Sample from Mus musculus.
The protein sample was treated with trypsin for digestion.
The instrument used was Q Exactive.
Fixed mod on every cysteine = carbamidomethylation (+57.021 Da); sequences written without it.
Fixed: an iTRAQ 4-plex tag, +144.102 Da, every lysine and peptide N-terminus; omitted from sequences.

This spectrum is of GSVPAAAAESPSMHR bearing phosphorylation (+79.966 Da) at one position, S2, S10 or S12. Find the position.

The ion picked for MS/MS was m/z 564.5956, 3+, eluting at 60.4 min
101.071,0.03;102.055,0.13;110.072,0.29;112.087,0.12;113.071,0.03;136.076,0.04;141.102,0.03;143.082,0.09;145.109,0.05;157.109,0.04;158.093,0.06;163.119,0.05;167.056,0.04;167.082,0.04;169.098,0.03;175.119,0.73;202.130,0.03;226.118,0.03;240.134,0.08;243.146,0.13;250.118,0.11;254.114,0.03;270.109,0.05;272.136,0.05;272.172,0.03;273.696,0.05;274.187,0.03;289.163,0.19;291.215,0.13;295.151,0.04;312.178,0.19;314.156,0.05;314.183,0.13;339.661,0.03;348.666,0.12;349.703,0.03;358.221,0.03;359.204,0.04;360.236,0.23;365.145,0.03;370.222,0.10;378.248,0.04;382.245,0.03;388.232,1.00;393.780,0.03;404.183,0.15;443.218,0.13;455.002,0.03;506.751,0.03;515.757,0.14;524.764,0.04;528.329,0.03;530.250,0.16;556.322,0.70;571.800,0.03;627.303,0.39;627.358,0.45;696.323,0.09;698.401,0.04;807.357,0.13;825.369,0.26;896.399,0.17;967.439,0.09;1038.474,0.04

The ion evidence from y5 2+ at 314.156, y4 at 530.250 and y5 at 627.303 matches a modified S10 and not a modification on S12. The site that agrees with b3 at 388.232, b5 at 556.322 and b6 at 627.358 is S10 and not S2. The site is S10, that is, GSVPAAAAES[Phospho]PSMHR.

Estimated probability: 99%
Assignments: 102.055 immonium E, 110.072 immonium H, 112.087 immonium R-NH3, 141.102 int. PA-CO, 143.082 int. AA, 145.109 cleaved tag, 157.109 y1-H2O, 158.093 y1-NH3, 169.098 int. PA, 175.119 y1, 202.130 b1, 240.134 int. PAA, 289.163 b2, 295.151 y2-NH3, 312.178 y2, 314.156 y5 2+, 348.666 y6-H3PO4 2+, 360.236 a3, 370.222 b3-H2O, 388.232 b3, 443.218 y3, 528.329 a5, 530.250 y4, 556.322 b5, 627.303 y5, 627.358 b6, 696.323 y6-H3PO4, 698.401 b7, 825.369 y7-H3PO4, 896.399 y8-H3PO4, 967.439 y9-H3PO4, 1038.474 y10-H3PO4